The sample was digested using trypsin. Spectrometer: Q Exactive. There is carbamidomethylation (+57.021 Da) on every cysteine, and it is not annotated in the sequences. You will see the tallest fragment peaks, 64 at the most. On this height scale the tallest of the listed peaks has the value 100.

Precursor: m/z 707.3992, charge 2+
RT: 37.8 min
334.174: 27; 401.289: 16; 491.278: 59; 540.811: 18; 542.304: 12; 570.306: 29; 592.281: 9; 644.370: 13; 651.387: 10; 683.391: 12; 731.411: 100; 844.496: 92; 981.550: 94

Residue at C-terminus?
R = arginine.

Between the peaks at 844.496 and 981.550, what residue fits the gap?
Gap of 137.054 observed, consistent with residue mass 137.059 for histidine (H).

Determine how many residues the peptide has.
Length: 13 residues.

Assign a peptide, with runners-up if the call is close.
YGLVHISAGDLLR
ID confidence: 0.99

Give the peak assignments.
731.411 (y(7)) | 981.550 (y(9)) | 844.496 (y(8)) | 491.278 (y(9)(2+)) | 570.306 (b(5)) | 334.174 (b(3)) | 540.811 (y(10)(2+)) | 401.289 (y(3)) | 644.370 (y(6)) | 683.391 (b(6))

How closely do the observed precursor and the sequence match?
The deviation from the calculated m/z of 707.3961 is +4.4 ppm.